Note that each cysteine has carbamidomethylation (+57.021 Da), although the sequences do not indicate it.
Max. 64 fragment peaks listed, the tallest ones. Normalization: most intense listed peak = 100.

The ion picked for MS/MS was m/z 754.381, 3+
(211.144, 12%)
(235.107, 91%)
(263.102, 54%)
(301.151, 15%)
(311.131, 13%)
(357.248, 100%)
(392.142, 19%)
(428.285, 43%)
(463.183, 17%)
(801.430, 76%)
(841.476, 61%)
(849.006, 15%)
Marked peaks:
y3: 357.248
y4: 428.285
y8: 841.476
b2: 263.102
b3: 392.142
b4: 463.183
a2: 235.107
int(PL): 211.144
Top candidate: DFEAQLASTETQVGNELAPLK
Chance of being right: 90%
Mods: none
Elemental formula: C98H157N25O36
Monoisotopic mass: 2260.1223 Da
Intensity explained: 77%
From protein: High-affinity zinc uptake system protein ZnuA (znuA, P39172)
Residues: 179-199
Precursor neutral mass: 2260.121 Da
Order not fixed by the main ion series: D1-F2, Q5-V13, G14-L17, P19-K21

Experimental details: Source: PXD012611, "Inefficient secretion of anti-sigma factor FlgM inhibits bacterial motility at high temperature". The sample under study is from Escherichia coli. SLS lysis with heat and sonication, reduction, alkylation, trypsin digestion, C18 cleanup; pooled peptides split into 6 high-pH fractions for library; nanoLC C18 on Q Exactive Plus, DDA top10 for library, DIA 19 windows for samples. enzyme=trypsin.